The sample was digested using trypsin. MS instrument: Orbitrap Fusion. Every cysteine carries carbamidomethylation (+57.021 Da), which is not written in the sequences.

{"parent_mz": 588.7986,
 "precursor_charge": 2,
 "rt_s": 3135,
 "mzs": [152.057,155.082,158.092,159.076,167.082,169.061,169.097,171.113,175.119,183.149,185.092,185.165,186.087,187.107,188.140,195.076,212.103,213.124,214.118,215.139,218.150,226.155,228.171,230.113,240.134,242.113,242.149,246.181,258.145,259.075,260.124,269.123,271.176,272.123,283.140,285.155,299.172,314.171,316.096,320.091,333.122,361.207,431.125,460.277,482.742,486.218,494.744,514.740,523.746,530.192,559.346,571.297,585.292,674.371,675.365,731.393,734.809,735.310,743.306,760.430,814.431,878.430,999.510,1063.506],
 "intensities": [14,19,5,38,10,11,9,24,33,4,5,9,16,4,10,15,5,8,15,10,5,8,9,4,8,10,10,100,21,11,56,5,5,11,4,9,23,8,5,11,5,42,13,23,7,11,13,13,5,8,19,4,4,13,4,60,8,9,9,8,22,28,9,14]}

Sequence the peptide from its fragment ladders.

The precursor is at m/z 588.7986, its charge is 2+, and its neutral mass is 1175.583 Da.

y ladder from the C-terminus, baseline water + proton = 19.018:
y2 246.181: +227.163 = possibly K + V
y3 361.207: +115.026 = D
y4 460.277: +99.070 = V
y5 559.346: +99.069 = V
y6 674.371: +115.025 = D
y7 731.393: +57.022 = G
y8 878.430: +147.037 = M(+15.99)
y10 1063.506: +185.076 = possibly A + N, or G + Q
Last y ion to whole peptide (MH+): 113.08 = L/I

b-ion series, N-terminus onward, starting at 1.007 (a proton):
b2 171.113: +170.106 = possibly A + V, or G + L/I
b3 299.172: +128.059 = Q

b 171.113 plus y 1063.506 differs from the neutral mass plus two protons by 57.02 = G

Putting the steps together: LGQM[Oxidation]GDVVD[227.163]. This is not a full sequence. Any L could be I.

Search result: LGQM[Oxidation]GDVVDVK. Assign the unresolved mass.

VK accounts for the 227.163 gap (calc. 227.163).
Peptide mass: 1175.586 Da (calculated).

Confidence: very strong, 99%
Explained peaks: 171.113 = b2 | 228.171 = y2-H2O | 246.181 = y2 | 271.176 = a3 | 272.123 = GDV internal | 299.172 = b3 | 314.171 = DVV internal | 320.091 = M[Oxidation]GD internal | 333.122 = GQM[Oxidation] internal | 361.207 = y3 | 460.277 = y4 | 494.744 = y9-H2O^2 | 523.746 = y10-NH3^2 | 559.346 = y5 | 674.371 = y6 | 731.393 = y7 | 814.431 = y8-CH4SO | 878.430 = y8 | 999.510 = y10-CH4SO | 1063.506 = y10